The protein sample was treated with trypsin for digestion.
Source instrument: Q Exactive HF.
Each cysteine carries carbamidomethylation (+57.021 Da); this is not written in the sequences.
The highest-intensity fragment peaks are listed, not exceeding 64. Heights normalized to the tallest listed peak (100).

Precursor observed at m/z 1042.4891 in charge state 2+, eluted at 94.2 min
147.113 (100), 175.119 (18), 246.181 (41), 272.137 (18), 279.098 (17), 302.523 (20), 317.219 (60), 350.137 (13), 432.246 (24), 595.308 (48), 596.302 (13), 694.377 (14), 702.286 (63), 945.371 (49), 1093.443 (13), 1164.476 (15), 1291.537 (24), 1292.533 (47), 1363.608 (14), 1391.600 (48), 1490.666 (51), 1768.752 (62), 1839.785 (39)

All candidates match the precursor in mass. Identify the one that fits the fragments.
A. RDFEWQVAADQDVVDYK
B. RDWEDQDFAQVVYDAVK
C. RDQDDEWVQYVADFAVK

B = RDWEDQDFAQVVYDAVK. Matched fragment ions of the b and y series: 2 for A, 10 for B and 5 for C.

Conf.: near certain, 99%
Explained peaks:
y1: 147.113
y2: 246.181
b2: 272.137
internal YD: 279.098
y3: 317.219
internal YDA: 350.137
y4: 432.246
y5: 595.308
y6: 694.377
b5: 702.286
b7: 945.371
b10: 1291.537